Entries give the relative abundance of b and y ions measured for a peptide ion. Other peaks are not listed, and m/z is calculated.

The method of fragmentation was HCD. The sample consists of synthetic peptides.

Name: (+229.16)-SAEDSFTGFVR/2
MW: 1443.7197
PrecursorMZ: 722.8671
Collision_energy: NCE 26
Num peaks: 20
175.119 470 y1
274.187 30 y2
317.202 190 b1
388.239 90 b2
421.256 20 y3
478.277 40 y4
517.282 190 b3
579.325 40 y5
632.309 999 b4
719.341 110 b5
726.393 50 y6
813.425 989 y7
866.409 140 b6
928.452 170 y8
967.457 110 b7
1024.479 280 b8
1057.495 100 y9
1128.532 170 y10
1171.547 270 b9
1270.615 210 b10

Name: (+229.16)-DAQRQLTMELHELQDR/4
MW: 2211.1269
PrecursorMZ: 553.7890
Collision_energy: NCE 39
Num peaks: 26
175.119 410 y1
290.146 50 y2
345.197 100 b1
350.701 70 b4^2
399.199 150 y6^2
414.730 70 b5^2
416.234 120 b2
418.204 110 y3
455.741 20 y7^2
471.272 60 b6^2
521.796 280 b7^2
531.289 380 y4
544.293 50 b3
561.289 40 b12^3
587.316 250 b8^2
651.837 999 b9^2
660.331 519 y5
700.394 30 b4
708.379 280 b10^2
797.390 180 y6
841.430 10 b12^2
910.474 40 y7
1039.517 20 y8
1042.584 20 b7
1173.625 20 b8
1302.667 80 b9

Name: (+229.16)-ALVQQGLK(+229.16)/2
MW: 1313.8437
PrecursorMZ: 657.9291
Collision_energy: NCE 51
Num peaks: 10
301.207 999 b1
376.276 190 y1
414.291 609 b2
489.360 30 y2
513.360 180 b3
546.381 90 y3
641.418 80 b4
674.440 20 y4
769.477 20 b5
826.498 10 b6

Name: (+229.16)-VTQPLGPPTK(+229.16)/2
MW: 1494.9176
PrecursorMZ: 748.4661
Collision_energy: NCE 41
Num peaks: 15
329.239 859 b1
376.276 440 y1
430.286 719 b2
477.323 120 y2
558.345 939 b3
574.376 589 y3
655.398 120 b4
671.429 999 y4
728.450 819 y5
768.482 180 b5
825.503 210 b6
841.534 110 y6
922.556 10 b7
938.587 370 y7
1167.693 30 y9

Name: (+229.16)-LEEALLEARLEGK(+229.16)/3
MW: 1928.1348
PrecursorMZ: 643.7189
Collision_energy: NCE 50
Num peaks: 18
343.254 370 b1
376.276 150 y1
433.297 450 y2
451.785 120 y6^2
472.297 450 b2
562.340 260 y3
601.339 959 b3
664.909 10 y10^2
672.377 999 b4
675.424 180 y4
684.408 10 b10^2
729.430 30 y11^2
785.461 470 b5
898.545 110 b6
902.562 30 y6
1027.587 60 b7
1098.624 20 b8
1144.689 10 y8

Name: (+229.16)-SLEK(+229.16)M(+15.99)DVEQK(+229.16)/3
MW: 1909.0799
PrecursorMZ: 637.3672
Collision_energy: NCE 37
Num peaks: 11
317.202 230 b1
376.276 307 y1
430.286 154 b2
458.797 154 b4^2
504.334 461 y2
559.329 307 b3
589.828 384 b6^2
633.377 307 y3
732.445 999 y4
847.472 307 y5
1534.819 154 b9

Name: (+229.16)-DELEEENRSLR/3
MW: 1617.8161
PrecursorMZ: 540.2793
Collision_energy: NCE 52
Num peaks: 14
175.119 719 y1
266.172 30 y4^2
288.203 120 y2
323.193 110 y5^2
345.197 729 b1
375.235 250 y3
387.714 40 y6^2
452.236 20 y7^2
474.240 999 b2
573.299 20 y9^2
587.324 240 b3
716.366 140 b4
845.409 40 b5
974.452 10 b6